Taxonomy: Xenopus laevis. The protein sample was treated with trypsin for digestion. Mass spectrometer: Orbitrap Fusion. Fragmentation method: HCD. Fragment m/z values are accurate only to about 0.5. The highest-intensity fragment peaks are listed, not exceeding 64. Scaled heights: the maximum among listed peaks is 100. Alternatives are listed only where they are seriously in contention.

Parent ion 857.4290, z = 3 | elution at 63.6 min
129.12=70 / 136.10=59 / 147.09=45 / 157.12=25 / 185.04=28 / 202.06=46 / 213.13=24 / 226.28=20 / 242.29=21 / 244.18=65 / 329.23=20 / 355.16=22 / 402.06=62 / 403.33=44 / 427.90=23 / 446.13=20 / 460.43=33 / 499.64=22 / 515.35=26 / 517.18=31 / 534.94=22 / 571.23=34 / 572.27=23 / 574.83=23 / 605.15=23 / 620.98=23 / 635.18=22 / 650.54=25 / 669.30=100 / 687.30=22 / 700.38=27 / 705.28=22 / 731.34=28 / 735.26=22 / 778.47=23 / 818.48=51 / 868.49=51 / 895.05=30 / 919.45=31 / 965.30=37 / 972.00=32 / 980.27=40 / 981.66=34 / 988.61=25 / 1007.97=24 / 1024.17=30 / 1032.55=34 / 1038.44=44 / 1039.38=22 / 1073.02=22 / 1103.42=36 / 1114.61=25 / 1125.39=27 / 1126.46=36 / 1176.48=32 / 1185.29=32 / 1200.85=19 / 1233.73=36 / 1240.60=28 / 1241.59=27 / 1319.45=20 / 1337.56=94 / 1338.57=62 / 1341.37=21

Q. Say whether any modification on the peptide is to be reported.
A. None to report.

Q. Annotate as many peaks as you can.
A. 147.09 -> y1, 731.34 -> y6, 818.48 -> y7, 981.66 -> y8, 1038.44 -> y9, 1125.39 -> y10, 1240.60 -> y11, 620.98 -> y11++, 1337.56 -> y12, 1007.97 -> y18++, 1185.29 -> y22++, 202.06 -> b2, 1233.73 -> b12, 129.12 -> y1-H2O, 355.16 -> y3-H2O, 185.04 -> b2-NH3, 669.30 -> b7 or y12++, 136.10 -> imm Y, 1039.38 -> y9 iso1, 1241.59 -> y11 iso1, 1338.57 -> y12 iso1

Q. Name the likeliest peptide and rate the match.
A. {"SNPGTVIHVTNLPDSGYSDQDILK": 0.99}

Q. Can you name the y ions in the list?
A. y1, y6, y7, y8, y9, y10, y11, y12, y18 and y22.

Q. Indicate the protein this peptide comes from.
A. Zinc finger protein 638 isoform X1 (znf638.S, A0A8J1M0N6), residues 869 to 892 (not unique: other genes encoding it, 1).

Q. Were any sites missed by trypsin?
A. There are none.